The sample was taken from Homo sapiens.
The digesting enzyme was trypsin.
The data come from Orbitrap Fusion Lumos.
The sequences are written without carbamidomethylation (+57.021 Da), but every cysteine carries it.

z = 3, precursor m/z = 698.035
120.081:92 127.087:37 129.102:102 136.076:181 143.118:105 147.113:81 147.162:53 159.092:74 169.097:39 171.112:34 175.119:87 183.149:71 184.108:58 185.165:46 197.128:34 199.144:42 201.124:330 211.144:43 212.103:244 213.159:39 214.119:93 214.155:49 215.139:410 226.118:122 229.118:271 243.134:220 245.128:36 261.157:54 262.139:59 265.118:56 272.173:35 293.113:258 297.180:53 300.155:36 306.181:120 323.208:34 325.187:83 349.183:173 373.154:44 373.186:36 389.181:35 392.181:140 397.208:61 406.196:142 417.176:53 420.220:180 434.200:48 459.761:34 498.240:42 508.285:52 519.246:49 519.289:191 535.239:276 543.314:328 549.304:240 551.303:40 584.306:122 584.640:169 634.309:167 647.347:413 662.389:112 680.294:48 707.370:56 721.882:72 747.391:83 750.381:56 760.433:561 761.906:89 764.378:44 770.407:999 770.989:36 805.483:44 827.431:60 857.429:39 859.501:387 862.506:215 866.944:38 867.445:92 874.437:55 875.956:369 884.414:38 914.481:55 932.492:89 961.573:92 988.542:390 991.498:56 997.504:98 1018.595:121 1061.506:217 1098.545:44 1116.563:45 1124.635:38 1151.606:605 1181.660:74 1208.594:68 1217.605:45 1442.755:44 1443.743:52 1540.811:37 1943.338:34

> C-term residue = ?
It is lysine (K).

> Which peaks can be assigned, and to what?
129.102 y1-H2O, 147.113 y1, 159.092 W immonium, 201.124 a2, 229.118 b2, 262.139 y2, 300.155 int ALD, 323.208 int PPK, 325.187 int LPN, 397.208 int PALD, 543.314 y5, 584.306 y15(3+), 584.640 y15(3+) M+1, 721.882 y12(2+), 770.407 y13(2+), 827.431 y14(2+), 866.944 y15-H2O(2+), 867.445 y15-NH3(2+), 875.956 y15(2+), 914.481 y8, 932.492 y16(2+), 1098.545 y9-H2O, 1116.563 y9, 1217.605 y10, 1442.755 y12

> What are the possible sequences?
DLLPNPPKTW[Oxidation]EEIPALDK
Estimated probability: 90%